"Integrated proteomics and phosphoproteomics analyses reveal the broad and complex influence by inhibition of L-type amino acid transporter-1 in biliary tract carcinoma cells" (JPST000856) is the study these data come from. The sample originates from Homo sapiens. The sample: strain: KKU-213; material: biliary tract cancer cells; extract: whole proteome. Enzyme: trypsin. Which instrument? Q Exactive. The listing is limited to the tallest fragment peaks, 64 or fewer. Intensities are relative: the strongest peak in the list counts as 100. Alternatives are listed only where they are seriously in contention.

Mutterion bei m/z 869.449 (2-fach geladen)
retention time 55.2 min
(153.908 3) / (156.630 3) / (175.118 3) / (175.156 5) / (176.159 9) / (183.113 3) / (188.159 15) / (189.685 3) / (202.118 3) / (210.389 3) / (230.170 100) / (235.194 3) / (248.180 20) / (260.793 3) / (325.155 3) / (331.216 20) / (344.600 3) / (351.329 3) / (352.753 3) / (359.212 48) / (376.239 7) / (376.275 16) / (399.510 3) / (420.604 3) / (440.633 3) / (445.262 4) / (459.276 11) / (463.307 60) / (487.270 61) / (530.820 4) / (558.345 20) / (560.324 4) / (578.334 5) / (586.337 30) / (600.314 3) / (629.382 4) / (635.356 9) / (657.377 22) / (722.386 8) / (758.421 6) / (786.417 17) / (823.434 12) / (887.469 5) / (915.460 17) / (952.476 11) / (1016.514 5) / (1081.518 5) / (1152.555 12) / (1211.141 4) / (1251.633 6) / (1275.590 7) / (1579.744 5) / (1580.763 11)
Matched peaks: [(376.275, "y1+"), (463.307, "y2+"), (578.334, "y3+"), (635.356, "y4+"), (722.386, "y5+"), (823.434, "y6+"), (952.476, "y7+"), (1081.518, "y8+"), (1152.555, "y9+"), (1251.633, "y10+"), (359.212, "b1+"), (487.270, "b2+"), (586.337, "b3+"), (657.377, "b4+"), (786.417, "b5+"), (915.460, "b6+"), (1016.514, "b7+"), (1275.590, "b10+"), (560.324, "y3-H2O+"), (331.216, "a1+"), (459.276, "a2+"), (558.345, "a3+"), (629.382, "a4+"), (758.421, "a5+"), (887.469, "a6+"), (230.170, "cleaved tag")]
Putative peptide: [TMT6plex]-EQVAEETSGDSK[TMT6plex]
Probability: 0.99
Elemental formula: C66[13C]8H122N16[15N]2O29 | Calculated monoisotopic mass: 1736.8834 Da | Matched intensity: 80% | Cleavages seen: 11 of 11 | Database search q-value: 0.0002 | From protein: Replication factor C subunit 1 (RFC1, P35251) | Position in protein: 557-568 | Species: Homo sapiens | Order not fixed by the main ion series: none